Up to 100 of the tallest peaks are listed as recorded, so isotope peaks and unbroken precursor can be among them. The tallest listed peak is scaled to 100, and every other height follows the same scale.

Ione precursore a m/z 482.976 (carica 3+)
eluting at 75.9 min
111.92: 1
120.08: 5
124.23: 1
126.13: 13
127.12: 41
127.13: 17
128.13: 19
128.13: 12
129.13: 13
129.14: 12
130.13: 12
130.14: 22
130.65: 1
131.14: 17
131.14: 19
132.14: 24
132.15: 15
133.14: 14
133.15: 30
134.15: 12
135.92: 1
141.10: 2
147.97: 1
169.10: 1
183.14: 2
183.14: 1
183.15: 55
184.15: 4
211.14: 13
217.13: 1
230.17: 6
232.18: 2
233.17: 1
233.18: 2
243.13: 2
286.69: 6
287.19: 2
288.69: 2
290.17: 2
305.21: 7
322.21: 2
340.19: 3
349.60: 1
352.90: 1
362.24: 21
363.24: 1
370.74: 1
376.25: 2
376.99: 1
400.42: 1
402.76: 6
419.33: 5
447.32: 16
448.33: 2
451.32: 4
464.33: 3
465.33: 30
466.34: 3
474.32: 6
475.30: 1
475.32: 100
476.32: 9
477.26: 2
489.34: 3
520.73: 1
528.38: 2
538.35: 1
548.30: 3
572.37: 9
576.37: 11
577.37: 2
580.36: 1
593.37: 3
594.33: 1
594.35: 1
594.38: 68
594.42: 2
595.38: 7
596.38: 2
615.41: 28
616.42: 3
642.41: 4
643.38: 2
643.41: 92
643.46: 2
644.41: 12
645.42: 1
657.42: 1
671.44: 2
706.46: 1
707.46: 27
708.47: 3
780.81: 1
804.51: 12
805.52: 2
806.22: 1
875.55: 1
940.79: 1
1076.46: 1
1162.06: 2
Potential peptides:
* (+304.21)-GLPAPIE(+14.02)K(+304.21), probability 90%
PTMs: a TMTpro tag on the N-terminus, methylation on E7 and a TMTpro tag on K8
Calculated monoisotopic mass: 1445.9103 Da
Explained intensity: 85%
Precursor neutral mass: 1445.906 Da
Explained peaks: 126.13: reporter ion, 127.12: reporter ion, 127.13: reporter ion, 128.13: reporter ion, 128.13: reporter ion, 129.13: reporter ion, 129.14: reporter ion, 130.13: reporter ion, 130.14: reporter ion, 131.14: reporter ion, 131.14: reporter ion, 132.14: reporter ion, 132.15: reporter ion, 133.14: reporter ion, 133.15: reporter ion, 134.15: reporter ion, 141.10: int. PA-28, 169.10: int. PA, 183.15: int. LP-28, 184.15: int. LP-28 isotope, 211.14: int. LP, 288.69: y2-18^2+, 305.21: whole tag, 362.24: b1, 363.24: b1 isotope, 402.76: y4^2+, 447.32: a2, 448.33: a2 isotope, 451.32: y1, 475.32: b2, 476.32: b2 isotope, 572.37: b3, 576.37: y2-18, 577.37: y2-18 isotope, 594.38: y2, 595.38: y2 isotope, 596.38: y2 2nd isotope, 615.41: a4, 616.42: a4 isotope, 643.41: b4, 644.41: b4 isotope, 645.42: b4 2nd isotope, 707.46: y3, 708.47: y3 isotope, 804.51: y4, 805.52: y4 isotope, 875.55: y5

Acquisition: Sample from Homo sapiens. Cleaved with trypsin. MS instrument: Orbitrap Exploris 480 | fragmentation: HCD.